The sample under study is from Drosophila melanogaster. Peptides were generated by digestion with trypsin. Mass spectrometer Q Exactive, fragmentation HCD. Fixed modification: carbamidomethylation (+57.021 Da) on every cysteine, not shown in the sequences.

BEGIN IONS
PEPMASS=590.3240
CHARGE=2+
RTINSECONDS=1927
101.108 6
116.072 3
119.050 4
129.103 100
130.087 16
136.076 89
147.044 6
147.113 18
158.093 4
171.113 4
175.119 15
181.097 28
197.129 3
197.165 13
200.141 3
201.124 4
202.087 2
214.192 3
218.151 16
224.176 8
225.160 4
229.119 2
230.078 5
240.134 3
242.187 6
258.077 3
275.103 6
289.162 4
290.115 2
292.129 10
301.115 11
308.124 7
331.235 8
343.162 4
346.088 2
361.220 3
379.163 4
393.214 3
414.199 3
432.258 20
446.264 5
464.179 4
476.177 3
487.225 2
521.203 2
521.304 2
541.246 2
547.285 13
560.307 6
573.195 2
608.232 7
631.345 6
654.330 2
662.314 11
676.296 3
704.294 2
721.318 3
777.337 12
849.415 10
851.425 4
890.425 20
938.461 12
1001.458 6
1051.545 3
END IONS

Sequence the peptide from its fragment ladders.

The uncharged mass of the precursor at m/z 590.3240 (2+) is 1178.633 Da.

y ions read from the C-terminal end; the starting point is water plus a proton (19.018):
y1 147.113: +128.095 = K
y2 218.151: +71.038 = A
y3 331.235: +113.084 = L/I
y4 446.264: +115.029 = D
y5 560.307: +114.043 = N
y6 631.345: +71.038 = A
y8 851.425: +220.080 = possibly G + Y
y9 938.461: +87.036 = S
y10 1051.545: +113.084 = L/I
Taking the last y ion from MH+ leaves 128.10 = K

b series, reading in from the N-terminus, initial value a proton (1.007):
b2 242.187: +241.180 = possibly K + L/I
b? 849.415: +607.228 = a gap (residues unknown)
Going from the last b ion to the whole peptide (MH+ minus water): 312.22 = possibly R + R

What the steps support is KLS[220.080 Da]ANDLAK; they leave the rest open. L = Leu or Ile.

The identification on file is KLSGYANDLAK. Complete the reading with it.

220.080 = GY (calculated 220.085)
The peptide's calculated mass is 1178.630 Da.

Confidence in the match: secure, 99%
Ions assigned: {"147.113": "y1", "218.151": "y2", "331.235": "y3", "446.264": "y4", "560.307": "y5", "631.345": "y6", "851.425": "y8", "938.461": "y9", "1051.545": "y10", "242.187": "b2", "849.415": "b8", "129.103": "y1-H2O", "130.087": "y1-NH3", "200.141": "y2-H2O", "201.124": "y2-NH3", "224.176": "b2-H2O", "225.160": "b2-NH3", "101.108": "a1", "214.192": "a2", "290.115": "int(SGY-H2O)", "301.115": "int(AND)", "308.124": "int(SGY)", "343.162": "int(NDL)", "379.163": "int(SGYA)", "414.199": "int(ANDL)", "464.179": "int(YAND)", "136.076": "imm(Y)"}
Probably co-isolated: YQLDDDASVR, 2+, precursor 591.27. Ions: y1 175.119, b2 292.129, y3 361.220, y4 432.258, y5 547.285, y6 662.314, y7 777.337, y8 890.425